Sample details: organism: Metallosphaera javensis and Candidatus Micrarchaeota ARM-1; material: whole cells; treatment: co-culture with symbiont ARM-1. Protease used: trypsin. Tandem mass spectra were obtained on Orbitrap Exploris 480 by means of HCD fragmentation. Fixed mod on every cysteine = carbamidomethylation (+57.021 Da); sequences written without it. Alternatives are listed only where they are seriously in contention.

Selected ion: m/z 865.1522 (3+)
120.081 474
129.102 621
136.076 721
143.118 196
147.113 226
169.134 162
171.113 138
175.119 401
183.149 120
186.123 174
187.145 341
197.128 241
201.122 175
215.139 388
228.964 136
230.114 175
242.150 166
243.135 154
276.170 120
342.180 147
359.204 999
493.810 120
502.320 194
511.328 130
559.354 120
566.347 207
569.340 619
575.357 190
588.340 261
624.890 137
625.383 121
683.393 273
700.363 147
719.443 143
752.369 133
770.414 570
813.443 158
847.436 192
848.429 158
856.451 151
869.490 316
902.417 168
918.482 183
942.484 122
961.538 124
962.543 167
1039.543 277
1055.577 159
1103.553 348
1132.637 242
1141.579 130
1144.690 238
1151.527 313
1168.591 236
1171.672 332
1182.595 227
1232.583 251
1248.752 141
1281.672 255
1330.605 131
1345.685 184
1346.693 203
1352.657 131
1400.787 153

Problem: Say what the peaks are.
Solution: y(1) +R 175.119 | y(3) +PS 359.204 | y(5) +PL 569.340 | y(6) +N 683.393 | y(7) +S 770.414 | y(8) +V 869.490 | y(10) +SM(+15.99) 1103.553 | y(11) +E 1232.583 | y(12) +L 1345.685 | b(2) +QL 242.150 | b(10)(2+) 511.328 | b(11)(2+) +Q 575.357 | b(12) +V 1248.752 | b(12)(2+) 624.890 | y(3)-17 342.180 | y(5)-18(2+) 276.170 | y(11)-64 1168.591 | b(7)-17 719.443 | b(10)-18(2+) 502.320 | b(11)-18(2+) 566.347 | y(12) M+1 1346.693

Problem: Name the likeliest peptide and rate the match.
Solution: QLGKPVILATQVLESM(+15.99)VSNPLPSR
Certainty: 99%
Not ruled out: -

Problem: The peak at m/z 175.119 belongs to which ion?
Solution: The peak at m/z 175.119 is the ion y(1), which here means the last residue (R), charge 1+.

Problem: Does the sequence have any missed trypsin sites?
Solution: There are none.